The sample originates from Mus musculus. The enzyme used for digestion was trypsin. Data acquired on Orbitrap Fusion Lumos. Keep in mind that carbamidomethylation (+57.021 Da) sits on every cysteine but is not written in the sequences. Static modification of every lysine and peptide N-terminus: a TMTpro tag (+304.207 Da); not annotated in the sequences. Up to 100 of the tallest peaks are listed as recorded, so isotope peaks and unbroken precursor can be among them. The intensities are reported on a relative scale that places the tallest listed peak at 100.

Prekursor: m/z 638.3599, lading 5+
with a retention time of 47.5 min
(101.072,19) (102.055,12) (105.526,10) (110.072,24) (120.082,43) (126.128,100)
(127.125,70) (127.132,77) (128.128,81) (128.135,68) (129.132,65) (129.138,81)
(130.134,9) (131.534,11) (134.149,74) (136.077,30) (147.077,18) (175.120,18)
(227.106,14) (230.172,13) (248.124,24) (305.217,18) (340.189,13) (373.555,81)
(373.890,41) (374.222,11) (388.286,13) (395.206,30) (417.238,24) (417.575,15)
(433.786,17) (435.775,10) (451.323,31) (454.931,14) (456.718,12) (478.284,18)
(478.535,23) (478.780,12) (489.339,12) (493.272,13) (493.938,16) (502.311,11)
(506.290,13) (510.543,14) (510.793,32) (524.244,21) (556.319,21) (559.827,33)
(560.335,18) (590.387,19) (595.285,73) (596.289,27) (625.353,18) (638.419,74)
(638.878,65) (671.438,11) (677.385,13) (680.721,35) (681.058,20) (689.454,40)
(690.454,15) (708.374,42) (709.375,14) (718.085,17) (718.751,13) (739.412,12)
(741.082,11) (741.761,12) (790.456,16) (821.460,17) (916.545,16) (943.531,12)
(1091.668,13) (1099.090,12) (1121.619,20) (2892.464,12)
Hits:
  EKHDMLDKEISQLIAEGYR, almost certain
Modified residues: only the fixed ones
Molecular formula: C122[13C]21H234N30[15N]6O42S
Calculated monoisotopic mass: 3186.7529 Da
Error: +3.2 ppm
Share of listed intensity explained: 62%
Bonds covered: 13 of 18
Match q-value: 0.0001
From protein: DNA repair protein SWI5 homolog (Swi5, Q8K3D3)
Species: Mus musculus
Order taken from the database: E1-K2, K8-I10, S11-Q12, G17-Y18
Fragment ions:
126.128 → reporter
129.138 → reporter
373.555 → b4³⁺
128.128 → reporter
127.132 → reporter
134.149 → reporter
595.285 → y5
127.125 → reporter
128.135 → reporter
129.132 → reporter
708.374 → y6
373.890 → b4³⁺ isotope
559.827 → b4²⁺
136.077 → immonium Y
395.206 → y3
596.289 → y5 isotope
110.072 → immonium H
417.238 → b5³⁺
524.244 → y4
101.072 → immonium Q
305.217 → whole tag
625.353 → b5²⁺
175.120 → y1
718.085 → b10³⁺
821.460 → y7
433.786 → b2²⁺
417.575 → b5³⁺ isotope
709.375 → y6 isotope
454.931 → b6³⁺
677.385 → int DKE
493.272 → b7³⁺
739.412 → b7²⁺
102.055 → immonium E
374.222 → b4³⁺ 2nd isotope
502.311 → b3²⁺
130.134 → reporter